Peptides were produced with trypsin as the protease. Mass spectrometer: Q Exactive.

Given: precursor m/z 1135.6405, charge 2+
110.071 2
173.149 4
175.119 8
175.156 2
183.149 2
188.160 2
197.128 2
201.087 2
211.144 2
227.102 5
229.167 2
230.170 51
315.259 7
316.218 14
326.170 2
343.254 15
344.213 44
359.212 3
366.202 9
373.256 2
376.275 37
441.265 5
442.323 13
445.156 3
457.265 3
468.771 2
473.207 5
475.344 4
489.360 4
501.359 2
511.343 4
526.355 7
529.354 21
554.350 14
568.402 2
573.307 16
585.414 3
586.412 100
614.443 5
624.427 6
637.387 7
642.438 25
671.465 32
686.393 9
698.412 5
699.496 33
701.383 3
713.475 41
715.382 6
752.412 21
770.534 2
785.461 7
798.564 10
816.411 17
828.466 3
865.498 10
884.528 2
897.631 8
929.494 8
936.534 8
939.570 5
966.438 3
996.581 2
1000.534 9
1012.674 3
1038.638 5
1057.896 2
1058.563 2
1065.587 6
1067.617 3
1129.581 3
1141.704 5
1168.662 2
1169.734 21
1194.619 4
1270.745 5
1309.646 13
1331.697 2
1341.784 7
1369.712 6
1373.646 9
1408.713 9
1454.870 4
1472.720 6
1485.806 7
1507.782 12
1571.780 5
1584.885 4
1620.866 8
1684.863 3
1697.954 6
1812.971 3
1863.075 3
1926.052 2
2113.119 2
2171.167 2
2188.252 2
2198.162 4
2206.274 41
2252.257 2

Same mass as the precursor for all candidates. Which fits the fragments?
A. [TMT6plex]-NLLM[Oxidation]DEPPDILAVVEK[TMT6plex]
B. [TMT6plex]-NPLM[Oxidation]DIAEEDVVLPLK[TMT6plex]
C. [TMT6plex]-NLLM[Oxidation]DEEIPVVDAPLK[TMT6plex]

Pick B, [TMT6plex]-NPLM[Oxidation]DIAEEDVVLPLK[TMT6plex]. Matched b and y ions: 2 for A, 22 for B and 5 for C.

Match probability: 0.99
Peak identities: 376.275 -> y1 | 489.360 -> y2 | 586.412 -> y3 | 699.496 -> y4 | 798.564 -> y5 | 897.631 -> y6 | 1141.704 -> y8 | 1270.745 -> y9 | 1341.784 -> y10 | 1454.870 -> y11 | 344.213 -> b1 | 441.265 -> b2 | 554.350 -> b3 | 701.383 -> b4 | 816.411 -> b5 | 929.494 -> b6 | 1000.534 -> b7 | 1129.581 -> b8 | 1373.646 -> b10 | 1472.720 -> b11 | 1571.780 -> b12 | 1684.863 -> b13 | 568.402 -> y3-H2O | 1812.971 -> y14-NH3 | 1863.075 -> y15-CH4SO | 637.387 -> b4-CH4SO | 752.412 -> b5-CH4SO | 865.498 -> b6-CH4SO | 936.534 -> b7-CH4SO | 1194.619 -> b9-CH4SO | 1309.646 -> b10-CH4SO | 1408.713 -> b11-CH4SO | 1507.782 -> b12-CH4SO | 1620.866 -> b13-CH4SO | 316.218 -> a1 | 526.355 -> a3 | 445.156 -> AEED internal | 473.207 -> PLM[Oxidation]D internal | 230.170 -> whole tag